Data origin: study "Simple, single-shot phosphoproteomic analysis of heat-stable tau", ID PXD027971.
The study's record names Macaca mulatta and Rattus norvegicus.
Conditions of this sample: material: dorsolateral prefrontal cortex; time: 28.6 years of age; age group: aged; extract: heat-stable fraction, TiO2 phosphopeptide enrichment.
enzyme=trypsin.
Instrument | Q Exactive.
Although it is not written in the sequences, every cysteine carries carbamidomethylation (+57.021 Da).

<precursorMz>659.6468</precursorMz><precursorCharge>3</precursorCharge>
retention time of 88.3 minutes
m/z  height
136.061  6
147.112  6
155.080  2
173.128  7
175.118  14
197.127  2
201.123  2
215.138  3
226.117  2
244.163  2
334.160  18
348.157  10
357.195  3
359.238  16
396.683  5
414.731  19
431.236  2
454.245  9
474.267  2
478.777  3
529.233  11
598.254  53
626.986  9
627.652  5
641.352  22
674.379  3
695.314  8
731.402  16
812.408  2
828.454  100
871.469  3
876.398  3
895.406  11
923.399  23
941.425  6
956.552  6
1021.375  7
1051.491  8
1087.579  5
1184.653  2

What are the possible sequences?
REQDS(ph)PPMKPGSLDAIR (prob. 99%)

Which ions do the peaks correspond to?
828.454 y(8); 598.254 b(5)-H3PO4; 923.399 b(8)-H3PO4; 641.352 y(12)(2+); 414.731 y(8)(2+); 731.402 y(7); 359.238 y(3); 175.118 y(1); 529.233 b(4); 348.157 b(6)-H3PO4(2+); 454.245 int(PPMK); 626.986 parent-H3PO4(3+); 1051.491 b(9)-H3PO4; 695.314 b(6)-H3PO4; 173.128 int(SL-CO); 1021.375 b(8); 956.552 y(9); 1087.579 y(10); 396.683 b(7)-H3PO4(2+); 478.777 y(9)(2+); 674.379 y(6); 357.195 y(7)-H2O(2+); 1184.653 y(11); 201.123 int(SL); 155.080 int(PG); 474.267 y(4)

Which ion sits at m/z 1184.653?
Ion y(11) is the peak at m/z 1184.653: the last 11 residues (PMKPGSLDAIR), charge 1+.

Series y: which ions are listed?
y1, y3, y4, y6, y7, y8, y9, y10, y11 and y12.